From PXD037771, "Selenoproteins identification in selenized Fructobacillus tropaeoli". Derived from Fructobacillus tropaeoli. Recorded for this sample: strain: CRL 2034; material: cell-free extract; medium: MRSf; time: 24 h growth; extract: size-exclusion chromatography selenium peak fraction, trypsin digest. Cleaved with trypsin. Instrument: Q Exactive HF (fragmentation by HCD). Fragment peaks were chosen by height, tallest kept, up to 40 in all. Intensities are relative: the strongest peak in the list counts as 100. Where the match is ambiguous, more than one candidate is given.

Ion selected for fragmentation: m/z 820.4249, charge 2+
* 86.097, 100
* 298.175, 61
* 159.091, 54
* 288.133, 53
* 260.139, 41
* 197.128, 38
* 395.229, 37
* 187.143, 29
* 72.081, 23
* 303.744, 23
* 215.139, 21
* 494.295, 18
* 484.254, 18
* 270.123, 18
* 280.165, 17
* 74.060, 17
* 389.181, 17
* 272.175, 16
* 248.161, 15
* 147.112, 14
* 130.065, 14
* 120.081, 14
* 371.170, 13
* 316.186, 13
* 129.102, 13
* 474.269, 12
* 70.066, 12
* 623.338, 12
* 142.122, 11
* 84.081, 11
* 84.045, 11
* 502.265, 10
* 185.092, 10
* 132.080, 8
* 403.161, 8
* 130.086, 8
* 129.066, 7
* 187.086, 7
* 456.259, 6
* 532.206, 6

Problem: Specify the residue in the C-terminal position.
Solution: It is lysine (K).

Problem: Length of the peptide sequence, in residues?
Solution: Length: 14 residues.

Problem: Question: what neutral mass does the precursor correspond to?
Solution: It comes to 1638.835 Da, via (m/z − 1.00728) × 2.

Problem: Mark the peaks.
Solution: {"72.081": "immonium V", "74.060": "immonium T", "84.045": "immonium E-H2O", "84.081": "immonium K-NH3", "86.097": "immonium L/I", "120.081": "immonium F", "129.102": "y1-H2O", "130.086": "y1-NH3", "147.112": "y1", "159.091": "immonium W", "187.143": "a2", "197.128": "b2-H2O", "215.139": "b2", "248.161": "y2", "260.139": "int(TW-CO)", "270.123": "int(TW-H2O)", "288.133": "int(TW)", "298.175": "b3-H2O", "316.186": "b3", "371.170": "int(TTW-H2O)", "389.181": "int(TTW)", "395.229": "y3", "403.161": "int(GDMV)", "474.269": "a4", "484.254": "b4-H2O", "494.295": "y4", "502.265": "b4", "623.338": "y5"}

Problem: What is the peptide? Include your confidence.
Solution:
1. ITTWIGDMVEVFTK | 0.99

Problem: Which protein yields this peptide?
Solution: PTS_EIIC_2 domain (Does not regulate perfringolysin expression) (PfoR) (R53137_KAKDMLNK_01047, A0ABM9MWU8), residues 189 to 202 (shared; other genes: 1).